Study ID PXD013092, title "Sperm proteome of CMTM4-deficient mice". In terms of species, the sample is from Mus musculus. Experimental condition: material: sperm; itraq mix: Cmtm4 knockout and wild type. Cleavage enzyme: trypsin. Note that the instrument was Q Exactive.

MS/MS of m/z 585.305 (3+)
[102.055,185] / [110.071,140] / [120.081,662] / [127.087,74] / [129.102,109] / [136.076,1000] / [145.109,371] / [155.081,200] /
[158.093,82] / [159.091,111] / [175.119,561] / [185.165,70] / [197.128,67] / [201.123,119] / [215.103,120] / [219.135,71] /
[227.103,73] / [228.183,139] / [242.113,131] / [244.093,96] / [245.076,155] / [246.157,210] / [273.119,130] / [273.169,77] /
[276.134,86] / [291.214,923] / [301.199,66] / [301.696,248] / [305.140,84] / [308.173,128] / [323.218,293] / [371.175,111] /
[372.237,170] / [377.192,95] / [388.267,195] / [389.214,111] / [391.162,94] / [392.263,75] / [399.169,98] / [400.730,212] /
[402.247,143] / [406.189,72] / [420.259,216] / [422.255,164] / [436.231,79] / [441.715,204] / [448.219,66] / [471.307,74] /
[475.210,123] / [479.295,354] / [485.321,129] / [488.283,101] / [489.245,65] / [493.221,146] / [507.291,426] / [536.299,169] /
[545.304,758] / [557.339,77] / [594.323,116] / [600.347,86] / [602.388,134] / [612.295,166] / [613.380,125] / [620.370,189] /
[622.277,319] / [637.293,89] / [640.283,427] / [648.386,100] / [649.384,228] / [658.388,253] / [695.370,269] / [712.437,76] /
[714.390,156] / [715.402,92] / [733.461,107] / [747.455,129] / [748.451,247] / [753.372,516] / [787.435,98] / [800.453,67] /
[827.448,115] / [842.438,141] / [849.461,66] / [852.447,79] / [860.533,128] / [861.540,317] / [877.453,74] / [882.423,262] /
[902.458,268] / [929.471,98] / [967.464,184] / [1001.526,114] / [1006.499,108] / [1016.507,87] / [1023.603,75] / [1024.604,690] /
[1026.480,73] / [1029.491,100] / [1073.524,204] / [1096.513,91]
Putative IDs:
1. (+144.10)-C(+57.02)TSFLVDELGVVDR (90%)
PTMs: an iTRAQ 4-plex tag on the N-terminus and carbamidomethylation on C1 | Monoisotopic mass: 1752.8838 Da | Share of listed intensity explained: 32% | Cleavages seen: 12 of 13 | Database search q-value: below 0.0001 | Residues whose order the peaks leave open: V12-D13
Ions assigned:
545.30  y5
120.08  Imm-F
175.12  y1
753.37  b5
640.28  b4
145.11  cleaved tag
622.28  b4-H2O
902.46  y8
658.39  y6
102.06  Imm-E
967.46  b7
612.30  a4
493.22  b3
273.12  y2-NH3
475.21  b3-H2O
1001.53  y9
389.21  y3
488.28  y4
787.44  y7
1096.51  b8
305.14  b1
158.09  y1-NH3
852.45  b6
877.45  parent²⁺
406.19  b2